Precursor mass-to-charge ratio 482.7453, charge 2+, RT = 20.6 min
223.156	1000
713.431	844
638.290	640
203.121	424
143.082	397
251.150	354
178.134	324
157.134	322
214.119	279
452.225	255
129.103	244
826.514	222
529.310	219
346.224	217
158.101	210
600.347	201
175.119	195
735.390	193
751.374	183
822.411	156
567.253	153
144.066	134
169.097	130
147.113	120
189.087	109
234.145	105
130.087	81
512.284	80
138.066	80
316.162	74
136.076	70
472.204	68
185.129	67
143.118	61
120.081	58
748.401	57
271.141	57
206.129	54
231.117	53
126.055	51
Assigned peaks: 175.119 is y1; 452.225 is y3; 567.253 is y4; 638.290 is y5; 751.374 is y6; 822.411 is y7; 143.082 is b2; 214.119 is b3; 136.076 is immonium Y
Assignment: AAAIADNYR
Match probability: 99%
Modified residues: none
Chemical formula: C41H65N13O14
Monoisotopic mass: 963.4774 Da
Precursor error: -1.4 ppm
Explained intensity: 27%
Cleavages seen: 6 of 8
Observed mass: 963.476 Da
Residues whose order the peaks leave open: N7-Y8

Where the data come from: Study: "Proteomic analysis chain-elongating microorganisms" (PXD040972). Cell pellets lysed by bead beating in TEAB/NaDOC/B-PER, TCA precipitation, reduction, alkylation, trypsin digestion, HLB SPE; nanoLC C18 (EASY-nLC 1200) with Q Exactive Plus Orbitrap, DDA top 10, label-free quantification. Sample conditions: organism: Clostridium kluyveri-dominated enrichment culture; material: cell pellet; medium: mineral medium. Digestion: trypsin. MS/MS fragmentation: HCD.